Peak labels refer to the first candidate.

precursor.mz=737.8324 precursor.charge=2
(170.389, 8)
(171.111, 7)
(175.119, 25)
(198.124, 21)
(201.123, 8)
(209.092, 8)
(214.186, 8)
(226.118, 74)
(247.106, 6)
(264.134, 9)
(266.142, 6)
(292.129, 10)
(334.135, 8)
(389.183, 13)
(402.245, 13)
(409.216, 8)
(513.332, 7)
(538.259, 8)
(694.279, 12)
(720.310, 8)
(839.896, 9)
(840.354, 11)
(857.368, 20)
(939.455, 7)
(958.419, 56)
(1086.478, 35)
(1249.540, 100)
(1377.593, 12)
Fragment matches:
m/z 175.119: y1
m/z 409.216: y3
m/z 538.259: y4
m/z 857.368: y6
m/z 958.419: y7
m/z 1086.478: y8
m/z 1249.540: y9
m/z 1377.593: y10
m/z 226.118: b2
m/z 389.183: b3
m/z 840.354: y6-NH3
m/z 209.092: b2-NH3
m/z 198.124: a2
m/z 264.134: int(QY-CO)
m/z 292.129: int(QY)
Peptide call: PQYQTW[Trp->Kynurenin]EEFSR 90%
Modifications: oxidation to kynurenine on W6
Calculated monoisotopic mass: 1473.6525 Da
Precursor error: -1.5 ppm
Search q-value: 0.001
Protein: Signal recognition particle 9 kDa protein (SRP9, P49458)
Position in protein: 2-12
Observed mass: 1473.650 Da

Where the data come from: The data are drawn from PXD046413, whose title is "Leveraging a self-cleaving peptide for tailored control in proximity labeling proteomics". Species sampled: Homo sapiens. Conditions of this sample: material: cells; extract: streptavidin pull-down of biotinylated proteins. Protein cleavage by trypsin. Measurements were performed with Q Exactive HF as the instrument. Fragment m/z values are singly charged equivalents where a charge could be assigned, and as recorded otherwise.